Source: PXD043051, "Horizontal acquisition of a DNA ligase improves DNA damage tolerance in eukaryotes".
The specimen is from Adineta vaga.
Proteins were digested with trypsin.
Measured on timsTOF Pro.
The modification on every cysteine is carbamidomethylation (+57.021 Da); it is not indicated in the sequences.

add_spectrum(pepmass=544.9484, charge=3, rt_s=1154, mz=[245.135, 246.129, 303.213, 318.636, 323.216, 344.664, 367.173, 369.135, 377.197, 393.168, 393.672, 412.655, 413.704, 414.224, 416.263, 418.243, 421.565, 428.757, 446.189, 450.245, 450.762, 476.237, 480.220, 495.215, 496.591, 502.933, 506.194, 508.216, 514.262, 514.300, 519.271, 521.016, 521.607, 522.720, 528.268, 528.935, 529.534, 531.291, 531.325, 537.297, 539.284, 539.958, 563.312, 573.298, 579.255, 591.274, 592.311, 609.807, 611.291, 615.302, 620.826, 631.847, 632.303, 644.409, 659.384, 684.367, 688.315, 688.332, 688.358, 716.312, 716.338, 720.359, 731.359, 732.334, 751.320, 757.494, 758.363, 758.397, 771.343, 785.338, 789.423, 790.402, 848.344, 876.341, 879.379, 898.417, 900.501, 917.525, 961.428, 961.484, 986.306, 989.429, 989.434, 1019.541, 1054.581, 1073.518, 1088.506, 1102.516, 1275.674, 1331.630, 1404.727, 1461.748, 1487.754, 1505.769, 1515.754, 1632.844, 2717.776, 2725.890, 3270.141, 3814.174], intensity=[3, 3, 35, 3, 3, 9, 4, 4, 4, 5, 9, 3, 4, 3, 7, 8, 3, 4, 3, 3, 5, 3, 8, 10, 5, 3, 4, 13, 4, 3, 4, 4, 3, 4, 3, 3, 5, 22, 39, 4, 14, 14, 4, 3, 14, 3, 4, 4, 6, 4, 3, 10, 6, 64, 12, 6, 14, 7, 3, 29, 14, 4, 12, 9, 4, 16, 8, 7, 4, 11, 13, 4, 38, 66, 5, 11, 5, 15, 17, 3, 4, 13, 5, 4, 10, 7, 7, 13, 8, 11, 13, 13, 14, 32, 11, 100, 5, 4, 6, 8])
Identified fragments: [(876.341, "b8"), (644.409, "y5"), (531.325, "y4"), (848.344, "a8"), (303.213, "y2"), (716.312, "b7"), (961.428, "a9"), (757.494, "y6"), (917.525, "y7"), (688.315, "a7"), (579.255, "b6"), (1102.516, "b10"), (508.216, "b5"), (989.429, "b9"), (495.215, "b9^2"), (1054.581, "y8"), (631.847, "y10^2"), (418.243, "y3"), (480.220, "a5"), (900.501, "y7-NH3"), (506.194, "int. HAHC"), (367.173, "int. SAHA"), (563.312, "y9^2"), (369.135, "int. AHC"), (514.300, "y4-NH3")]
Suggested sequence: [Gln->pyro-Glu]-QTSAHAHCILLDKR (prob. 99%)
Molecular formula: C69H113N23O21S
Calculated mass: 1631.8202 Da
Precursor mass error: +1.9 ppm
Cleavages seen: 9 of 13
Neutral mass: 1631.823 Da
Order not fixed by the main ion series: Q1-A4, K13-R14